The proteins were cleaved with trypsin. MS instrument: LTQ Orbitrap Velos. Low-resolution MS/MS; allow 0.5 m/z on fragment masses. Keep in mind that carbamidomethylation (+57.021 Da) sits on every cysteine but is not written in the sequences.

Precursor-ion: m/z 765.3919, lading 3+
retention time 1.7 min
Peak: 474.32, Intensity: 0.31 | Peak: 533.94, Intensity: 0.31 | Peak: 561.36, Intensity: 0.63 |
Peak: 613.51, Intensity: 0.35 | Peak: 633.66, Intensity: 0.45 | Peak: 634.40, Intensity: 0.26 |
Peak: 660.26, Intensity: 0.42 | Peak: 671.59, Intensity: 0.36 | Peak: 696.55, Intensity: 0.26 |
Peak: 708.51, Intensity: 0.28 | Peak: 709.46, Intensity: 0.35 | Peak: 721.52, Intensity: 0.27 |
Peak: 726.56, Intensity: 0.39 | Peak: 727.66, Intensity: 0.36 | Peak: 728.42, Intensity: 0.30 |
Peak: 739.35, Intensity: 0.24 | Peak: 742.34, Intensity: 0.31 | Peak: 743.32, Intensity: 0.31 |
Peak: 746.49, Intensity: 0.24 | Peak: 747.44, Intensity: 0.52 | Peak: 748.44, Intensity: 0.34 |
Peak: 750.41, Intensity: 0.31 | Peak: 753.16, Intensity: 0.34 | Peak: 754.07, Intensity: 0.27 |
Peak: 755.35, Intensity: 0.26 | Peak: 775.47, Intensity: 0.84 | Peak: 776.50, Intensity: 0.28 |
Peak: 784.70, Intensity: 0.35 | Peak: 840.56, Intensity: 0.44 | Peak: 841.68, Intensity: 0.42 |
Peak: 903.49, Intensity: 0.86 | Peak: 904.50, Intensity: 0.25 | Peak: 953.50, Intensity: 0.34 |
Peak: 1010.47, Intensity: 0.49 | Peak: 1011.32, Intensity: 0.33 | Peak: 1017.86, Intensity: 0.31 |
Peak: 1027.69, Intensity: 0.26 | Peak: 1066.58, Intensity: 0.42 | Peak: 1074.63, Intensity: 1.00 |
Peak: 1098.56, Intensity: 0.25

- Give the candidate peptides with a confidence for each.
  LTGNNLLNLGW(+31.99)YQDVSDVLK
Confidence: very likely
Not ruled out: nothing close

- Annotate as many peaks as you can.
  474.32 (y4); 561.36 (y5); 660.26 (y6); 775.47 (y7); 903.49 (y8); 1066.58 (y9); 671.59 (y11²⁺); 613.51 (b6); 726.56 (b7); 840.56 (b8); 953.50 (b9); 1010.47 (b10); 696.55 (b12²⁺); 1017.86 (b18²⁺); 1074.63 (b19²⁺); 708.51 (b7-H2O); 776.50 (y7 13C); 904.50 (y8 13C); 1011.32 (b10 13C)

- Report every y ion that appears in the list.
  y4, y5, y6, y7, y8, y9 and y11.

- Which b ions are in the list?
  b6, b7, b8, b9, b10, b12, b18 and b19.

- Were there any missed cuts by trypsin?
  The peptide contains none.